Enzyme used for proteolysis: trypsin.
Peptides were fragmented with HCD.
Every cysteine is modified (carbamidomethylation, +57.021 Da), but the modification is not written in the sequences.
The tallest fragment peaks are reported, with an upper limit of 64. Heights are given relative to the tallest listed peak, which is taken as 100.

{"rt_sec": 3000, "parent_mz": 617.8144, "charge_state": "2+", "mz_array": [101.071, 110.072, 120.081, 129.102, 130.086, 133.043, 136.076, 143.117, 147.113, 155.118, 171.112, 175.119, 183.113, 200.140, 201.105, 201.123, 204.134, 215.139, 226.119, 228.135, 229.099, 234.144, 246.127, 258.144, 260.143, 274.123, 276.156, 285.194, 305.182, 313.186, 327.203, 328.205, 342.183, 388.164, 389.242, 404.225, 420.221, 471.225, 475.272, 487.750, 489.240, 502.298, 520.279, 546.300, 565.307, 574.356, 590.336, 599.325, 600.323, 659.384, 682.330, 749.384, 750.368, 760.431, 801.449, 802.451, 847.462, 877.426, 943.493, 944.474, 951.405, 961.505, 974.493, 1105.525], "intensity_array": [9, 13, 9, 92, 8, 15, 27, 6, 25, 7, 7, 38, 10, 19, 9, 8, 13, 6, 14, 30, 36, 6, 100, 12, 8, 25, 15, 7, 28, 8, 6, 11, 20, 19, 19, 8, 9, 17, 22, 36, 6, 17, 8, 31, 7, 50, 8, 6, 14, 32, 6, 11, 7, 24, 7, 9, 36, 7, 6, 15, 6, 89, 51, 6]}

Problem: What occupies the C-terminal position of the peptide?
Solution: Arginine [R].

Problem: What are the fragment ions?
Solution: y1 +R = 175.119, y3 +TQ = 404.225, y5 +AA = 546.300, y6 +L = 659.384, y7 +T = 760.431, y8 +S = 847.462, y9 +N = 961.505, b2 +CL = 274.123, b3 +N = 388.164, y9-H2O = 943.493, y9-NH3 = 944.474, a1 = 133.043, a2 = 246.127, Q immonium = 101.071

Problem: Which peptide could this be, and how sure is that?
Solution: CLNSTLAATQR
ID confidence: 99%

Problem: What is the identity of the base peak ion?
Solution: What appears at m/z 246.127 is a2, namely the first 2 residues (CL), charge 1+, minus CO.